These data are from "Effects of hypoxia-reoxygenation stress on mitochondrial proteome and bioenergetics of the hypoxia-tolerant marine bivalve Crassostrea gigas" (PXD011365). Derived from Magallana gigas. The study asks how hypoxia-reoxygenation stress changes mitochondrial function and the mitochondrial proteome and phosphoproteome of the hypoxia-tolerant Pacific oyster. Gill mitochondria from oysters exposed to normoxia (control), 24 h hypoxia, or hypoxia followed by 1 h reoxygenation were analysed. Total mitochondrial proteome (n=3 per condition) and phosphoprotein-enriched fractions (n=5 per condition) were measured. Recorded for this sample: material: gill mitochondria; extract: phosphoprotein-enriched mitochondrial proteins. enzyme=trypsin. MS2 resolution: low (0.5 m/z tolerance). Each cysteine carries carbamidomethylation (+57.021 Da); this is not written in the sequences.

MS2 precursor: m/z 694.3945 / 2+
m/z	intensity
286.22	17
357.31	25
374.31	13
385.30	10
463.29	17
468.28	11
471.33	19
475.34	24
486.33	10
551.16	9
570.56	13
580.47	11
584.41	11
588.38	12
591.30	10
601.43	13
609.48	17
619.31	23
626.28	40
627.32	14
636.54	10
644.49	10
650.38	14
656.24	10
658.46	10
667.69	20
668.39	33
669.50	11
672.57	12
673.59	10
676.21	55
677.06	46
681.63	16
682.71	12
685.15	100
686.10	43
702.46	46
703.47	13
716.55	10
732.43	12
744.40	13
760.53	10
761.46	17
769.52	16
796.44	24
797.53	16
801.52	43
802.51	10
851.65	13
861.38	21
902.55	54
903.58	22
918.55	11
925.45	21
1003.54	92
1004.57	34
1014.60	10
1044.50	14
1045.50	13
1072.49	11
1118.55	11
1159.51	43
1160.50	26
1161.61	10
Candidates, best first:
#1 LGDVTTVNLTNLK (prob. 99%)
Modified residues: none; Formula: C60H106N16O21; Calculated monoisotopic mass: 1386.7718 Da; Share of listed intensity explained: 44%; Cleavages seen: 9 of 12; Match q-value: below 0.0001; Precursor neutral mass: 1386.774 Da; Residues whose order the peaks leave open: L1-G2, N11-K13
Assignments: p-H2O^2+ at 685.15; y9 at 1003.54; y8 at 902.55; y6 at 702.46; y7 at 801.52; y9 13C at 1004.57; b7-H2O at 668.39; a4 or y3-NH3 at 357.31; y4 at 475.34; y8 13C at 903.58; b3 at 286.22; y11^2+ at 609.48; y3 at 374.31; y6 13C at 703.47; y5 at 588.38; b7-H2O 13C at 669.50; b5-H2O at 468.28; y7 13C at 802.51; b10 at 1014.60; b5 at 486.33; b4 at 385.30